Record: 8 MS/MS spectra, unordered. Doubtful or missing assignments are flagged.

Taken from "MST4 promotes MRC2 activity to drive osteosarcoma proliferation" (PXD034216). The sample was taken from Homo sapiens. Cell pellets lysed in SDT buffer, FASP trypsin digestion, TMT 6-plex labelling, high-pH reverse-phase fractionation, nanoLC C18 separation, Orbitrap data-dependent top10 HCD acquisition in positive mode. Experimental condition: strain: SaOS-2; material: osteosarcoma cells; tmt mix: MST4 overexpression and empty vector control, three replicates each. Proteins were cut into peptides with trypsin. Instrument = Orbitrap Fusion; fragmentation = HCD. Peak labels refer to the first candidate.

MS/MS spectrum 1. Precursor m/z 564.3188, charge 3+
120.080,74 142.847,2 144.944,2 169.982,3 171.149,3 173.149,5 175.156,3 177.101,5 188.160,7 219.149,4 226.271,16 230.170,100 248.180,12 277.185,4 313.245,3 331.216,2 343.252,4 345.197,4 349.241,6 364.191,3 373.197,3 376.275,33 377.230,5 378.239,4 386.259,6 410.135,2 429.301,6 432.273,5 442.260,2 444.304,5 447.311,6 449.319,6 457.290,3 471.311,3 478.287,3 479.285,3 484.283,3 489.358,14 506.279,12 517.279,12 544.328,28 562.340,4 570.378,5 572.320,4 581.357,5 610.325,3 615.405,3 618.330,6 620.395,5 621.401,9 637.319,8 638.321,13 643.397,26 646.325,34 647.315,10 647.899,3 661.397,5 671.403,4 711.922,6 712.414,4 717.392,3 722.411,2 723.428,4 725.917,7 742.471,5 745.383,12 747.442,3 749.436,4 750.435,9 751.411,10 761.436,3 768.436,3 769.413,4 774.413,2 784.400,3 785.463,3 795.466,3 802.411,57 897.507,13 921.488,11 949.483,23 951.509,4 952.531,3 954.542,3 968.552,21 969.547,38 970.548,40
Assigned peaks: nothing assigned
First choice: no reliable match

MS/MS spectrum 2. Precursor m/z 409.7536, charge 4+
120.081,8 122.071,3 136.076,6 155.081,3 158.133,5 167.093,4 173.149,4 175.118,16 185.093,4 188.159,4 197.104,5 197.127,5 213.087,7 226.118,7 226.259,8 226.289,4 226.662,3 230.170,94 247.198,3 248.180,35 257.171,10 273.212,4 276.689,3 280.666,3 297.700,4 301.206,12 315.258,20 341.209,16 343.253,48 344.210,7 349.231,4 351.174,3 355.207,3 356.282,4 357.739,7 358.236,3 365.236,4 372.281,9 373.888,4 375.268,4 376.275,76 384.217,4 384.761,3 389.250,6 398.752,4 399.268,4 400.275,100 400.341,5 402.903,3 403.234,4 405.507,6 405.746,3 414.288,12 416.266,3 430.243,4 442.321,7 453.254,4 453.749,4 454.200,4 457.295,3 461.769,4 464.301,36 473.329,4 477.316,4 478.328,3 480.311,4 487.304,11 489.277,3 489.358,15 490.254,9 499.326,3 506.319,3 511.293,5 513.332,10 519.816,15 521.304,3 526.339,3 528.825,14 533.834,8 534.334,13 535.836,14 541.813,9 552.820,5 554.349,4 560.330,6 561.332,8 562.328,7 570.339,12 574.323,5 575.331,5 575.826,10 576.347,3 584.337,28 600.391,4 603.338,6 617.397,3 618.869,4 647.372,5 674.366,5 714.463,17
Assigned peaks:
  376.275 y1 +K[TMT6plex]
  489.358 y2 +L
  714.463 y4 +PQ
  357.739 y4^2
  464.301 y6^2 +GR
  528.825 y7^2 +E
  570.339 y8^2 +T[Dehydrated]
  618.869 y9^2 +P
  647.372 y10^2 +G
  343.253 b1 +[TMT6plex]-L
  400.275 b2 +G
  461.769 b7^2
  574.323 b9^2 +PQ
  600.391 y3-NH3
  519.816 y7-H2O^2
  561.332 y8-H2O^2
  453.254 b7-NH3^2
  315.258 a1
  372.281 a2
  155.081 internal GP
  185.093 internal T[Dehydrated]E-CO
  213.087 internal T[Dehydrated]E
  226.118 internal PQ
  230.170 tag ion
First choice: [TMT6plex]-LGPT[Dehydrated]EGRPQLK[TMT6plex]
ID confidence: weak, 50%
Competing matches: [TMT6plex]-LGPTE[Dehydrated]GRPQLK[TMT6plex] (very weak, 35%)
Positional isomers that this scan does not fully resolve.

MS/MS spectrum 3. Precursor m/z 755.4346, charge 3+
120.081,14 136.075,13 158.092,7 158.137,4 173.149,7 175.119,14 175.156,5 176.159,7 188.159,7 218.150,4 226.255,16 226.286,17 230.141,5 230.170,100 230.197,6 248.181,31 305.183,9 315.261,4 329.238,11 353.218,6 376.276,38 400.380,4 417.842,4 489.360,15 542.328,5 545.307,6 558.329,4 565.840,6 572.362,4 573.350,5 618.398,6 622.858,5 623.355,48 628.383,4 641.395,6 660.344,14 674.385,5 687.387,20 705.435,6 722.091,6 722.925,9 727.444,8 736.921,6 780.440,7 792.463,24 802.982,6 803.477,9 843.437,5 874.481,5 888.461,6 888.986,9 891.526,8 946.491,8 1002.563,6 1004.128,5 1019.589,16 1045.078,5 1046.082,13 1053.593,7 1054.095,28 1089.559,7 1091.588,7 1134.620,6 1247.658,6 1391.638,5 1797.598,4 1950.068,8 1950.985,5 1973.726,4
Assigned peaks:
  376.276 y1 +K[TMT6plex]
  489.360 y2 +I
  618.398 y3 +E
  705.435 y4 +S
  353.218 y4^2
  792.463 y5 +S
  891.526 y6 +V
  1019.589 y7 +Q
  1134.620 y8 +D
  802.982 y10^2 +K[TMT6plex]L
  545.307 b2 +[TMT6plex]-SK[Succinyl]
  660.344 b3 +D
  565.840 b5^2 +K[TMT6plex]L
  623.355 b6^2 +D
  687.387 b7^2 +Q
  736.921 b8^2 +V
  780.440 b9^2 +S
  888.461 b11^2 +SE
  1002.563 y7-NH3
  230.170 tag ion
  803.477 y10^2 13C
First choice: [TMT6plex]-SK[Succinyl]DK[TMT6plex]LDQVSSEIK[TMT6plex]
ID confidence: strong, 90%
PTMs: a TMT 6/10/11-plex tag on the N-terminus, succinylation on K2, a TMT 6/10/11-plex tag on K4 and a TMT 6/10/11-plex tag on K13
Molecular formula: C90[13C]12H173N20[15N]3O33
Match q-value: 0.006
Residues whose order the peaks leave open: S1-K2, K4-L5

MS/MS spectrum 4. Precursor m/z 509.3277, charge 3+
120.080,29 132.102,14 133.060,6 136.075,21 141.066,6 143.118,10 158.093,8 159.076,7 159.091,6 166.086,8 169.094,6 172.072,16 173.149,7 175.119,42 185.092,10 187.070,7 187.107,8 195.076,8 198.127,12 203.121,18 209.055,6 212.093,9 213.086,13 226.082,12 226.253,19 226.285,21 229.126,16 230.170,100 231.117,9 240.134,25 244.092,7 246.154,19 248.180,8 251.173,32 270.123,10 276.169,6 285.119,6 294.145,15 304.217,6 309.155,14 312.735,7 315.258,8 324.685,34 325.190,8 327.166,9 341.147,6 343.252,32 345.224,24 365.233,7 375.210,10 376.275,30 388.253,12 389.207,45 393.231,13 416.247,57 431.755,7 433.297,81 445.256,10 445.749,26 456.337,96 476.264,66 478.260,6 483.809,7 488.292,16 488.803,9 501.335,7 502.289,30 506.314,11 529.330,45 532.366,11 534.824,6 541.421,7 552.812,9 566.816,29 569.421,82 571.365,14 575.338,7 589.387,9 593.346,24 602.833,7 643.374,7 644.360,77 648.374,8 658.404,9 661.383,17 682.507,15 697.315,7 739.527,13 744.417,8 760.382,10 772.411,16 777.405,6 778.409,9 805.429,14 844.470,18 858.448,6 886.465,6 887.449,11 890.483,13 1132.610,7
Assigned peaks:
  376.275 y1 +K[TMT6plex]
  433.297 y2 +G
  532.366 y3 +V
  589.387 y4 +G
  658.404 y5 +S[Dehydrated]
  844.470 y7 +GE
  343.252 b1 +[TMT6plex]-I
  456.337 b2 +L
  569.421 b3 +I
  682.507 b4 +I
  739.527 b5 +G
  315.258 a1
  541.421 a3
  230.170 tag ion
First choice: [TMT6plex]-ILIIGES[Dehydrated]GVGK[TMT6plex]
ID confidence: moderate, 75%
Competing matches: [TMT6plex]-ILIIGE[Dehydrated]SGVGK[TMT6plex] (very weak, 15%)
Positional isomers that this scan does not fully resolve.

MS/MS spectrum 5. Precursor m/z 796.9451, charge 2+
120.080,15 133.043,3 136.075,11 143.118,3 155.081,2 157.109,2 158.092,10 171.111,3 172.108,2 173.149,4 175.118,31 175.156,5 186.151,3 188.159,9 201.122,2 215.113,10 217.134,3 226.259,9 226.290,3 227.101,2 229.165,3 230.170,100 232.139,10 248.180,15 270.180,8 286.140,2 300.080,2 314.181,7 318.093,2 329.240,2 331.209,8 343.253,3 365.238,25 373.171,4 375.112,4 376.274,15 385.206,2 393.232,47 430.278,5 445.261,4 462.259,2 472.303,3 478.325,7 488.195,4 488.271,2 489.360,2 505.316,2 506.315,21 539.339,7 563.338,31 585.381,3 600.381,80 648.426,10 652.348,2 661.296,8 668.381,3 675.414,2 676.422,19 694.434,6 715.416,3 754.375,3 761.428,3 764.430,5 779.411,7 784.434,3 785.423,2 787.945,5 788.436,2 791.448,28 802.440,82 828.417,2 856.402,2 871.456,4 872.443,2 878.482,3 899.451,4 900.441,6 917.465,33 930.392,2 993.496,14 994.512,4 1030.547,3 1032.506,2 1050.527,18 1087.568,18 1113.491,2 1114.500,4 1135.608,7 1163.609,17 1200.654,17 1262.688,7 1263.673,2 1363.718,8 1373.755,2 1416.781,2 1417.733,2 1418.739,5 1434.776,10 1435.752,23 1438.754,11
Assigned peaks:
  175.118 y1 +R
  232.139 y2 +G
  331.209 y3 +V
  430.278 y4 +V
  600.381 y6 +GL
  715.416 y7 +D
  802.440 y8 +S
  917.465 y9 +N[Deamidated]
  1030.547 y10 +I
  1087.568 y11 +G
  1200.654 y12 +L
  393.232 b1 +[TMT6plex]-Y
  506.315 b2 +L
  563.338 b3 +G
  676.422 b4 +I
  791.448 b5 +N[Deamidated]
  878.482 b6 +S
  993.496 b7 +D
  1050.527 b8 +G
  1163.609 b9 +L
  1262.688 b10 +V
  157.109 y1-H2O
  158.092 y1-NH3
  215.113 y2-NH3
  314.181 y3-NH3
  784.434 y8-H2O
  785.423 y8-NH3
  899.451 y9-H2O
  900.441 y9-NH3
  1032.506 b8-H2O
  365.238 a1
  478.325 a2
  648.426 a4
  787.945 precursor-H2O^2
  788.436 precursor-NH3^2
  143.118 internal LG-CO
  171.111 internal LG
  270.180 internal GLV
  286.140 internal GIN[Deamidated]
  300.080 internal N[Deamidated]SD-H2O
  318.093 internal N[Deamidated]SD
  373.171 internal GIN[Deamidated]S
  375.112 internal N[Deamidated]SDG
  385.206 internal DGLV
  136.075 Y immonium
  230.170 tag ion
First choice: [TMT6plex]-YLGIN[Deamidated]SDGLVVGR
ID confidence: very strong, 99%
PTMs: a TMT 6/10/11-plex tag on the N-terminus and deamidation on N5
Molecular formula: C68[13C]4H118N17[15N]O22
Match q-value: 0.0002
Residues whose order the peaks leave open: none

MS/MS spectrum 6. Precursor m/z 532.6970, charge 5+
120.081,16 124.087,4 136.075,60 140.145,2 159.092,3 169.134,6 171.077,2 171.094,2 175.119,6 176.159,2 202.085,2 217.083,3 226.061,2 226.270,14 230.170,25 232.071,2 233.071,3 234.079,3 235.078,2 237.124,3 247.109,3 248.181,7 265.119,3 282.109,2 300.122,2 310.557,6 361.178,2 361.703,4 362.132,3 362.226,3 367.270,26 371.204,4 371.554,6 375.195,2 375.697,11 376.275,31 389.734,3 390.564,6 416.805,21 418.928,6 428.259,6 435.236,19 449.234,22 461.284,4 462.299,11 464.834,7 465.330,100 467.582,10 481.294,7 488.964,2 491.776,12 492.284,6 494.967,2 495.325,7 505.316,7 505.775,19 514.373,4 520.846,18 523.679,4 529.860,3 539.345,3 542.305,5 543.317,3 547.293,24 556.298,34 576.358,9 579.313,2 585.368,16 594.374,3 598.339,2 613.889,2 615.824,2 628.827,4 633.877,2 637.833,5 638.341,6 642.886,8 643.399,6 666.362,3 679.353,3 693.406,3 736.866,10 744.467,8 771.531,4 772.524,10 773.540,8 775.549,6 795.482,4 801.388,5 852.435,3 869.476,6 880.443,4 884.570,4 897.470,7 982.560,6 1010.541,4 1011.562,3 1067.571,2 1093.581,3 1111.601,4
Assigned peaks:
  376.275 y1 +K[TMT6plex]
  367.270 y2^2 +K[TMT6plex]
  416.805 y3^2 +V
  465.330 y4^2 +P
  310.557 y4^3
  529.860 y5^2 +E
  594.374 y6^2 +E
  693.406 y8^2 +T[Dehydrated]D
  375.697 b4^2
  897.470 b5 +F
  449.234 b5^2
  1010.541 b6 +I
  505.775 b6^2
  1111.601 b7 +T
  556.298 b7^2
  637.833 b8^2 +Y
  679.353 b9^2 +T[Dehydrated]
  736.866 b10^2 +D
  801.388 b11^2 +E
  520.846 y5-H2O^2
  585.368 y6-H2O^2
  642.886 y7-H2O^2
  880.443 b5-NH3
  1093.581 b7-H2O
  547.293 b7-H2O^2
  628.827 b8-H2O^2
  237.124 internal TY-CO
  247.109 internal YT[Dehydrated]
  265.119 internal TY
  362.132 internal YT[Dehydrated]D
  120.081 F immonium
  136.075 Y immonium
  230.170 tag ion
  638.341 b8^2 13C
First choice: [TMT6plex]-RGFC[Carbamidomethyl]FITYT[Dehydrated]DEEPVK[TMT6plex]K[TMT6plex]
ID confidence: moderate, 65%
Competing matches: [TMT6plex]-RGFC[Carbamidomethyl]FITYTD[Dehydrated]EEPVK[TMT6plex]K[TMT6plex] (very weak, 20%)
Positional isomers that this scan does not fully resolve.

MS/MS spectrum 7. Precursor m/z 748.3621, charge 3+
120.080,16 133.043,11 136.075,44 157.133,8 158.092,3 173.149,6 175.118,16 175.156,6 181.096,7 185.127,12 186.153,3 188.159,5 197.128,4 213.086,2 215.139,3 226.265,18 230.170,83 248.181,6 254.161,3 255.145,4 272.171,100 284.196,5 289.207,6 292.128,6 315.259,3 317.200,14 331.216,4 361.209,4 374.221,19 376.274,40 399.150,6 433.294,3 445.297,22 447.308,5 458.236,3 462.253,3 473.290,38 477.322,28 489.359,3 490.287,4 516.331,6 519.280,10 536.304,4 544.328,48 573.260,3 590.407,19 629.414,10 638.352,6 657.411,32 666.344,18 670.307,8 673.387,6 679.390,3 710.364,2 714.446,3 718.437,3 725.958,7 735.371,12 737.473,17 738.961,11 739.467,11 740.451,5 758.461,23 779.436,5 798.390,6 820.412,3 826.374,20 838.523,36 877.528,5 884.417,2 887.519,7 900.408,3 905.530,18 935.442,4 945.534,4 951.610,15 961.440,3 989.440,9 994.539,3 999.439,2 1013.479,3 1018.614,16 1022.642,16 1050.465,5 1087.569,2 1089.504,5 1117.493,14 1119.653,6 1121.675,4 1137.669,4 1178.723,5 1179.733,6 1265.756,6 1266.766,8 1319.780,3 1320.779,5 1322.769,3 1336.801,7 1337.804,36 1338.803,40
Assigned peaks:
  175.118 y1 +R
  272.171 y2 +P
  458.236 y4 +AD
  573.260 y5 +N[Deamidated]
  670.307 y6 +P
  900.408 y8 +TE
  1013.479 y9 +L
  331.216 b1 +[TMT6plex]-T
  462.253 b2 +M
  519.280 b3 +G
  666.344 b4 +F
  826.374 b5 +C[Carbamidomethyl]
  989.440 b6 +Y
  1117.493 b7 +Q
  158.092 y1-NH3
  254.161 y2-H2O
  255.145 y2-NH3
  638.352 a4
  961.440 a6
  1089.504 a7
  399.150 internal PN[Deamidated]AD
  120.080 F immonium
  133.043 C(cam) immonium
  136.075 Y immonium
  230.170 tag ion
First choice: [TMT6plex]-TMGFC[Carbamidomethyl]YQILTEPN[Deamidated]ADPR
ID confidence: very strong, 98%
PTMs: a TMT 6/10/11-plex tag on the N-terminus, carbamidomethylation on C5 and deamidation on N13
Molecular formula: C95[13C]4H152N23[15N]O31S2
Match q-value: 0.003
Residues whose order the peaks leave open: T10-E11, A14-D15

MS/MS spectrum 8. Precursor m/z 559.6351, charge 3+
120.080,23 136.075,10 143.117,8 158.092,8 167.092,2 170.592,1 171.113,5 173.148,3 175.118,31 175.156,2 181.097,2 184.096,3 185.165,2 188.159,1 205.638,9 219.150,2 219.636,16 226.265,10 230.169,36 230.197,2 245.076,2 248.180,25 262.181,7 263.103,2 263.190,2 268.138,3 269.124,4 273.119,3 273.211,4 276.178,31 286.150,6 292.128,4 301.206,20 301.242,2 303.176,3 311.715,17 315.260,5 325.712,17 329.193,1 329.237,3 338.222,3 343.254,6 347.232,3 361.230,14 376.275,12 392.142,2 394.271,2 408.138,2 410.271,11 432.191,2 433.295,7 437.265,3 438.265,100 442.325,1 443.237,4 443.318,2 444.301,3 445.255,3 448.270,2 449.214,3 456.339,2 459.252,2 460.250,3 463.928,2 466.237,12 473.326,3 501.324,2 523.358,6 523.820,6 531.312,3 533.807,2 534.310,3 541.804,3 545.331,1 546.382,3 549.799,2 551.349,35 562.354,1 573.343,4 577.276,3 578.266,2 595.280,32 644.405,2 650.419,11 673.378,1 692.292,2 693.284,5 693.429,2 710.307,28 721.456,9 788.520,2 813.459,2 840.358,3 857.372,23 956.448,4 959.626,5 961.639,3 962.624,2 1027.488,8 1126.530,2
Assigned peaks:
  175.118 y1 +R
  303.176 y2 +Q
  466.237 y3 +Y
  595.280 y4 +E
  710.307 y5 +N[Deamidated]
  857.372 y6 +F
  956.448 y7 +V
  1027.488 y8 +A
  301.206 b1 +[TMT6plex]-A
  438.265 b2 +H
  219.636 b2^2
  551.349 b3 +L
  276.178 b3^2
  650.419 b4 +V
  325.712 b4^2
  721.456 b5 +A
  361.230 b5^2
  158.092 y1-NH3
  286.150 y2-NH3
  449.214 y3-NH3
  577.276 y4-H2O
  692.292 y5-H2O
  693.284 y5-NH3
  840.358 y6-NH3
  273.211 a1
  410.271 a2
  523.358 a3
  143.117 internal VA-CO
  171.113 internal VA
  245.076 internal N[Deamidated]E
  263.103 internal FN[Deamidated]
  292.128 internal YQ
  392.142 internal FN[Deamidated]E
  408.138 internal N[Deamidated]EY
  120.080 F immonium
  136.075 Y immonium
  230.169 tag ion
First choice: [TMT6plex]-AHLVAVFN[Deamidated]EYQR
ID confidence: very strong, 99%
PTMs: a TMT 6/10/11-plex tag on the N-terminus and deamidation on N8
Molecular formula: C74[13C]4H118N19[15N]O21
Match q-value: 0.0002
Residues whose order the peaks leave open: none